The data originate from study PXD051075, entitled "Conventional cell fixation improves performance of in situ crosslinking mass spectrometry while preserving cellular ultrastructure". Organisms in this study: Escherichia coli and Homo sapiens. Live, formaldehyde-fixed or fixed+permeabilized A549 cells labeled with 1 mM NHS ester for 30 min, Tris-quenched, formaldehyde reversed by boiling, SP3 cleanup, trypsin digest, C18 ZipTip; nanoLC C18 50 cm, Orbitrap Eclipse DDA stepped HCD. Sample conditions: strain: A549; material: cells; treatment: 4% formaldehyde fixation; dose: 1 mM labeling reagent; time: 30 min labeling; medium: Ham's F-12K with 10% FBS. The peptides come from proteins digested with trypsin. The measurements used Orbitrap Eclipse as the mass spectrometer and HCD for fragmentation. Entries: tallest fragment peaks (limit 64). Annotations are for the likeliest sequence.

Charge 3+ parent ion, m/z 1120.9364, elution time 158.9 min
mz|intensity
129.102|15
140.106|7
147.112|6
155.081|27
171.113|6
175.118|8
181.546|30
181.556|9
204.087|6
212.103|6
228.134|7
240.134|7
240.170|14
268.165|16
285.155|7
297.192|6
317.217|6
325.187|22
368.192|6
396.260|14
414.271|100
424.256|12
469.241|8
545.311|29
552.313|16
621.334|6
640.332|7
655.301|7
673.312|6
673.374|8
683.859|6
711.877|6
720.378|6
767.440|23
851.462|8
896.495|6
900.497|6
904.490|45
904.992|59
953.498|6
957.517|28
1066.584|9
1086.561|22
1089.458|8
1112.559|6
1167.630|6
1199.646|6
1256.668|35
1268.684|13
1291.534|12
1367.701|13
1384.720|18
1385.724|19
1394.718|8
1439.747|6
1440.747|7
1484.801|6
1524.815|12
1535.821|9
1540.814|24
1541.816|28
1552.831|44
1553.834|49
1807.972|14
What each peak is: y1 +K 147.11; y3 +GI 317.22; y4 +P 414.27; y5 +M 545.31; y6 +Q 673.37; y8 +NL 900.50; y9 +G 957.52; y10 +E 1086.56; y11 +L 1199.65; y12 +G 1256.67; y13 +Q 1384.72; y15 +GV 1540.81; y18 +PGI 1807.97; y18(2+) 904.49; b8 673.31; b14 1268.68; b17 +GGG 1439.75; b17(2+) 720.38; b18 +L 1552.83; y1-H2O 129.10; y4-H2O 396.26; y13-NH3 1367.70; y13-H2O(2+) 683.86; b3-H2O 240.13; b5-H2O 368.19; b6-H2O 469.24; b8-H2O 655.30; b11-H2O 953.50; b34-H2O(2+) 1541.82; int. GP 155.08; int. LG 171.11; int. VQ 228.13; int. GLP 268.17; int. GVQ 285.16; int. GGLP 325.19; int. PGIGV 424.26; int. PGIGVQ 552.31; y18(2+)+i 904.99; y13+i 1385.72; b17+i 1440.75; b18+i 1553.83
Candidates, best first:
- GSLGATGEIKGPTVGGGLPGIGVQGLEGNLQMPGIK with an M+1 precursor, probability 90%
Mods: none
Theoretical neutral mass: 3358.7919 Da
Source protein: Neuroblast differentiation-associated protein AHNAK (AHNAK, Q09666)
Residues: 5463-5498
Taxon: Homo sapiens